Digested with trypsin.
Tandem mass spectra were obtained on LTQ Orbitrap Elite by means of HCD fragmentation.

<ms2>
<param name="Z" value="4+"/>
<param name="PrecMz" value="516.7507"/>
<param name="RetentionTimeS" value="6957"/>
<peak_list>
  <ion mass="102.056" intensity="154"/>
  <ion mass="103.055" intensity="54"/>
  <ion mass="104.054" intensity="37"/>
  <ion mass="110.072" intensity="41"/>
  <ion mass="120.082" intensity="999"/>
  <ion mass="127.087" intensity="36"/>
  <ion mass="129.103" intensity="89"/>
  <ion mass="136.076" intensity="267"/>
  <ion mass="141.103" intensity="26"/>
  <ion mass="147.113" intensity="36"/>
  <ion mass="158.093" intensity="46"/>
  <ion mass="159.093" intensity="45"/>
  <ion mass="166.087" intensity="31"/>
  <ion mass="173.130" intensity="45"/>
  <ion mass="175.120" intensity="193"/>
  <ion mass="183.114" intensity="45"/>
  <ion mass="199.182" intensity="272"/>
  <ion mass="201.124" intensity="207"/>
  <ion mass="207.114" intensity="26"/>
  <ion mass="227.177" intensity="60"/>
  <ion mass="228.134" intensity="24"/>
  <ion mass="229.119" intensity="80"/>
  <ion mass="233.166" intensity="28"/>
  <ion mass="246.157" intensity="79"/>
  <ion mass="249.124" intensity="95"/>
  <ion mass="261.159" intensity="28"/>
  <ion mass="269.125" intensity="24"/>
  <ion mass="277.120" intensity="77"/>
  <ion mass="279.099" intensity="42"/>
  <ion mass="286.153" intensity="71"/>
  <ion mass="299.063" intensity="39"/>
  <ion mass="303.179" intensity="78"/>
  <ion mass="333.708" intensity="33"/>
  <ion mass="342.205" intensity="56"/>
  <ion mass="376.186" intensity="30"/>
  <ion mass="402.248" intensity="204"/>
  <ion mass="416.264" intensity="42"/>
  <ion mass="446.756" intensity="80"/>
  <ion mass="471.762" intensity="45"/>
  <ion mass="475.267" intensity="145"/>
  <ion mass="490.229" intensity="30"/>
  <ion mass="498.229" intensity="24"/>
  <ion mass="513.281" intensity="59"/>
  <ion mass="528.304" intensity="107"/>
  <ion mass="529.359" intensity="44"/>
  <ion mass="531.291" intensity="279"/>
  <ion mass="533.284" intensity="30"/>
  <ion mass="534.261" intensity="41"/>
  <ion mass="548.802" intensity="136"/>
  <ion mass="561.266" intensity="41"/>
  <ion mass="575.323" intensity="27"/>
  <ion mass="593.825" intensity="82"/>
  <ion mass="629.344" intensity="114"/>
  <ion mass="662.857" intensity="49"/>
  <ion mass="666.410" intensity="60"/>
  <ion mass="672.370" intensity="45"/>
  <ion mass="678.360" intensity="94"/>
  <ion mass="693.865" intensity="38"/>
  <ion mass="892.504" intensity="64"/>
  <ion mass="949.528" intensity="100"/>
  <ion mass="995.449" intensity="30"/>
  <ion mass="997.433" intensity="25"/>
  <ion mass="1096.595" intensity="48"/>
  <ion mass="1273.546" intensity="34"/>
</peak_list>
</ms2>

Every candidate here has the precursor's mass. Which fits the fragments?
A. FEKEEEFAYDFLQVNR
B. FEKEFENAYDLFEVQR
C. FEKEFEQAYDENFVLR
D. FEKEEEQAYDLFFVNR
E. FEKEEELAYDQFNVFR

The peptide is FEKEFENAYDLFEVQR (B). b and y ions matched: 3 for A, 10 for B, 3 for C, 3 for D and 3 for E.

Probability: 99%
Identified fragments:
102.056  Imm-E
120.082  Imm-F
136.076  Imm-Y
158.093  y1-NH3
175.120  y1
201.124  internal DL-CO
228.134  internal VQ
229.119  internal DL
233.166  internal LF-CO
249.124  a2
261.159  internal LF
277.120  b2
279.099  internal YD
286.153  y2-NH3
303.179  y2
376.186  internal DLF
402.248  y3
498.229  b8^2
513.281  y4-H2O
531.291  y4
534.261  b4
678.360  y5
995.449  b8
1273.546  b10